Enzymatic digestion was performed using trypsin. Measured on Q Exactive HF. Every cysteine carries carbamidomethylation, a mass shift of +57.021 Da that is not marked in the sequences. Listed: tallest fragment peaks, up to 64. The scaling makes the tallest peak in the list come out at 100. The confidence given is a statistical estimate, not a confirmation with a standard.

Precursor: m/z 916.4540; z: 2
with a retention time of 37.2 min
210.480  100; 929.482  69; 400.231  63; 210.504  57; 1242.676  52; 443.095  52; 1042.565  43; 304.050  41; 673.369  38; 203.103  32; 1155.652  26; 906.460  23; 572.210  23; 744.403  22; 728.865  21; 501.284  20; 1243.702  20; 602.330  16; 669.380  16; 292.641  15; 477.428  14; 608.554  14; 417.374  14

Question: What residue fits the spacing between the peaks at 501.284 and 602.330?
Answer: The peaks are 101.046 apart, matching threonine (T) with residue mass 101.048.

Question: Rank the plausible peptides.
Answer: EQM(ox)GQSLLGQAATTPAGR
Confidence: 0.99
Other contenders: none close

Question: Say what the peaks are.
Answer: 203.103 int. TT | 400.231 y4+ | 501.284 y5+ | 572.210 b5-H2O+ | 602.330 y6+ | 673.369 y7+ | 744.403 y8+ | 929.482 y10+ | 1042.565 y11+ | 1155.652 y12+ | 1242.676 y13+

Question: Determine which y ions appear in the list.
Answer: y4, y5, y6, y7, y8, y10, y11, y12 and y13.

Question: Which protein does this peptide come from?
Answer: Eukaryotic translation initiation factor 3 subunit E (TGME49_273520, A0A125YQR2), residues 52 to 69.